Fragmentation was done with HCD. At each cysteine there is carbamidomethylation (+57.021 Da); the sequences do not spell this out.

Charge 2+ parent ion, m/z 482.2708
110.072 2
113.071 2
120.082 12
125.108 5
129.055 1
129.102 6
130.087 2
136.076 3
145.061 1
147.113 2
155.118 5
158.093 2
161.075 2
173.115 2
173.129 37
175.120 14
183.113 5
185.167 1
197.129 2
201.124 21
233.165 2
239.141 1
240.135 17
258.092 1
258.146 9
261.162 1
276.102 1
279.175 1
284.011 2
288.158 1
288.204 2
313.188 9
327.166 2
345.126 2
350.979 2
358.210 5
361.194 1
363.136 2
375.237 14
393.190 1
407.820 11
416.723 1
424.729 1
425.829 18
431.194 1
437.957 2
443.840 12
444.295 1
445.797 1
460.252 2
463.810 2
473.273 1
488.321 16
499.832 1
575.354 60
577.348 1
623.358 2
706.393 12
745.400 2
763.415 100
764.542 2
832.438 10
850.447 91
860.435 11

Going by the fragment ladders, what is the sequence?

Precursor m/z = 482.2708, charge = 2+, neutral mass = 962.527 Da.

The y series goes from the C-terminus, and its starting value is water plus a proton (19.018):
y1 175.120: +156.102 = R
y2 288.204: +113.084 = L/I
y3 375.237: +87.033 = S
y4 488.321: +113.084 = L/I
y5 575.354: +87.033 = S
y6 706.393: +131.039 = M
y7 763.415: +57.022 = G
y8 850.447: +87.032 = S
Delta (MH+ - last y): 113.09 = L/I

Take a proton (1.007) as the start and read the b series from the N-terminus:
b2 201.124: +200.117 = a gap that could be L/I + S, or T + V
b3 258.146: +57.022 = G

Match = LSGMSISIR, mass (calc.) = 962.522 Da. Note that the steps do not separate L from I.

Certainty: 0.99
Annotation: 145.061 SG internal, 158.093 y1-NH3, 173.129 a2, 175.120 y1, 183.113 b2-H2O, 201.124 b2, 240.135 b3-H2O, 258.092 SGM-H2O internal, 258.146 b3, 276.102 SGM internal, 279.175 y5-H2O²⁺, 288.158 SIS internal, 288.204 y2, 358.210 y3-NH3, 363.136 SGMS internal, 375.237 y3, 416.723 y8-H2O²⁺, 488.321 y4, 575.354 y5, 706.393 y6, 745.400 y7-H2O, 763.415 y7, 832.438 y8-H2O, 850.447 y8